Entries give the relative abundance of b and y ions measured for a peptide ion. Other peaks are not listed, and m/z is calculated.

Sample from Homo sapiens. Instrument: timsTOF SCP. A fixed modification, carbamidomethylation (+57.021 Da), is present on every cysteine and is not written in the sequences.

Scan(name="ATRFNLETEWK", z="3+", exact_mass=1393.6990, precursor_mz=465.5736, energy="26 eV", masses=np.array([329.193,333.192,476.262,563.282,590.305,611.814,662.338,692.325,703.389,805.409,1062.521]), heights=np.array([35,43,76,67,65,10,52,100,37,33,26]), label=["b3","y2","b4","y4","b5","y9²⁺","y10²⁺","y5","b6","y6","b9"])

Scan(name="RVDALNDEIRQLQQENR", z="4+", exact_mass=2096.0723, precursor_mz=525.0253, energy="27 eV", masses=np.array([371.204,442.241,546.263,555.325,592.828,771.885]), heights=np.array([98,100,71,92,18,90]), label=["b3","b4","y4","b5","y9²⁺","y12²⁺"])

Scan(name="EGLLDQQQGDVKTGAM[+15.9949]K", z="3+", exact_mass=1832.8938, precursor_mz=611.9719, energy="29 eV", masses=np.array([294.148,326.178,365.185,528.266,656.331,735.365,770.884,844.401,912.442]), heights=np.array([92,92,65,99,90,83,100,33,29]), label=["y2","y6²⁺","y3","b5","b12²⁺","b14²⁺","b15²⁺","b16²⁺","b8"])

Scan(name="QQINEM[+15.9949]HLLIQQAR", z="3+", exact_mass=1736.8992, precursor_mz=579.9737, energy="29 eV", masses=np.array([502.273,615.357,741.398,805.428,841.525]), heights=np.array([47,87,100,9,100]), label=["y4","y5","y12²⁺","y13²⁺","y7"])